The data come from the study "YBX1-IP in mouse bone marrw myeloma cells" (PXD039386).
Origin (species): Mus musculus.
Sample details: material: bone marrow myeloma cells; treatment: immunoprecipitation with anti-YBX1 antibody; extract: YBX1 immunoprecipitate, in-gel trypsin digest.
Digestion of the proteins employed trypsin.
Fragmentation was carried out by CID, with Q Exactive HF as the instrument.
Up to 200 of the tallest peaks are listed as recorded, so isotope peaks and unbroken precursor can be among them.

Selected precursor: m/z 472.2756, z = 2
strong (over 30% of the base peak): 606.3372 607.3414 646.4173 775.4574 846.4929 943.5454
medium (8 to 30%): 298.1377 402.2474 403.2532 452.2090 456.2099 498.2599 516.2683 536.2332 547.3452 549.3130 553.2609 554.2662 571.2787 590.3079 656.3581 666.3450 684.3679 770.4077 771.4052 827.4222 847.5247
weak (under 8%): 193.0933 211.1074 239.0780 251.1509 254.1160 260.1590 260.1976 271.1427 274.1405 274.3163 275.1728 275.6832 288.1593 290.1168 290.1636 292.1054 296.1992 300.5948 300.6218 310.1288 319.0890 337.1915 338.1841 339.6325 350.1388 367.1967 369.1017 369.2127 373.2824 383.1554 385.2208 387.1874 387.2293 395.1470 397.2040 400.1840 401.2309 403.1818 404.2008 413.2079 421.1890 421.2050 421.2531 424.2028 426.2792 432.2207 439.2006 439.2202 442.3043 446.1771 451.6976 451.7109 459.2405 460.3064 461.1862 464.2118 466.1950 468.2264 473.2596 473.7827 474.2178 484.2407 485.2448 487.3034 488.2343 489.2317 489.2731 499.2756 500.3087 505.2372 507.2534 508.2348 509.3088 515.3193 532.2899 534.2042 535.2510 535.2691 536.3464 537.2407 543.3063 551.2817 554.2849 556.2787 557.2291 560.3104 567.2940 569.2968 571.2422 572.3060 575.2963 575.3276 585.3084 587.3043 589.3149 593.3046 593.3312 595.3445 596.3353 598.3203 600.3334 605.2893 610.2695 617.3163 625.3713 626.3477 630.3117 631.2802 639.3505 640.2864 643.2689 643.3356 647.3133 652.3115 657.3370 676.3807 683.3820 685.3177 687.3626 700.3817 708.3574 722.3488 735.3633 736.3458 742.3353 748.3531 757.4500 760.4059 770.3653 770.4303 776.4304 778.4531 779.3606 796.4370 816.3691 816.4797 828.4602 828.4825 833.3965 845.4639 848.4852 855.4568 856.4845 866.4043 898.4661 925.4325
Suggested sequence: PAEVSSIIK
Estimated confidence: more likely than not, 70%
Next best: APEVSSIIK - less likely, 5%
The order of two neighbouring residues is in doubt.
Fragment ions (top candidate): 260.1976 [y2], 373.2824 [y3], 460.3064 [y4], 547.3452 [y5], 646.4173 [y6], 775.4574 [y7], 846.4929 [y8], 298.1377 [b3], 397.2040 [b4], 484.2407 [b5], 571.2787 [b6], 684.3679 [b7], 442.3043 [y4-H2O], 757.4500 [y7-H2O], 828.4825 [y8-H2O], 553.2609 [b6-H2O], 666.3450 [b7-H2O], 369.2127 [a4], 656.3581 [a7], 943.5454 [p], 274.1405 [internal-VSS], 387.1874 [internal-AEVS], 403.1818 [internal-EVSS], 485.2448 [b5 M+1], 554.2662 [b6-H2O M+1]